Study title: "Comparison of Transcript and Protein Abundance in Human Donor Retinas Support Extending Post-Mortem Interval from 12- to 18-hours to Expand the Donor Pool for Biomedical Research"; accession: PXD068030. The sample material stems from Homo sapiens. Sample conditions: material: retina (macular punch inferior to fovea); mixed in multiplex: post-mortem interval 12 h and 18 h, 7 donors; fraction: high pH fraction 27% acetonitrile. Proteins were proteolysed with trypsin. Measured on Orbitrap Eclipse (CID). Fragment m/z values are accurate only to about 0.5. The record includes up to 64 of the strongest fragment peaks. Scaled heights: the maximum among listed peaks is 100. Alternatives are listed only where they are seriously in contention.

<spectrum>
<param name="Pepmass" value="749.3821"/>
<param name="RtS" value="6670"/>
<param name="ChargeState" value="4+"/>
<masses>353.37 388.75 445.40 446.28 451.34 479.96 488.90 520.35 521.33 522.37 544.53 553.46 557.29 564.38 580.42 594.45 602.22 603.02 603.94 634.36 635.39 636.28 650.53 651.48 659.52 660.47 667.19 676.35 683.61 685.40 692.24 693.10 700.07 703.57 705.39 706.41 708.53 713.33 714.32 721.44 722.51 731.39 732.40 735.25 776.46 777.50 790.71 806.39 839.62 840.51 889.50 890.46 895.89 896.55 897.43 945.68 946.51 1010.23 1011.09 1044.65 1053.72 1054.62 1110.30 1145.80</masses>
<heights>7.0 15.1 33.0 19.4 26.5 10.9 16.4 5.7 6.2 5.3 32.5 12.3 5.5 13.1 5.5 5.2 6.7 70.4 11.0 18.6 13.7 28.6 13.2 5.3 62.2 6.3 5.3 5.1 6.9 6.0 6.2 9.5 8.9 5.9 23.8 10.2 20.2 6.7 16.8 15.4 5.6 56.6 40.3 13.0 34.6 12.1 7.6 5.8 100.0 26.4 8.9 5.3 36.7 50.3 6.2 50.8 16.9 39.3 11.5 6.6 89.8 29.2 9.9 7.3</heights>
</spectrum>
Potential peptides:
1) [TMTpro]-DTLAAISEVLYVDLLEGDTEC[Carbamidomethyl]HAR	99%
Modifications: a TMTpro tag on the N-terminus and carbamidomethylation on C21
Chemical formula: C123[13C]7H209N31[15N]2O45S
Calculated monoisotopic mass: 2993.4977 Da
Precursor mass error: +0.5 ppm
Bonds covered: 11 of 23
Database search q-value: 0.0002
Protein: La-related protein 7 (LARP7, Q4G0J3)
Residues: 473-496
Precursor neutral mass: 2993.499 Da
Order taken from the database: D1-T2, Y11-V12, D13-L14, L15-R24
Labelled peaks: 521.33 -> b2, 553.46 -> b8++, 594.45 -> y10++, 603.02 -> b9++, 634.36 -> b3, 659.52 -> b10++, 705.39 -> b4, 706.41 -> b4 iso1, 708.53 -> y12++, 776.46 -> b5, 777.50 -> b5 iso1, 790.71 -> b12++, 839.62 -> y14++, 889.50 -> b6, 890.46 -> b6 iso1, 895.89 -> y15++, 945.68 -> y16++, 1010.23 -> y17++, 1053.72 -> y18++, 1110.30 -> y19++, 1145.80 -> y20++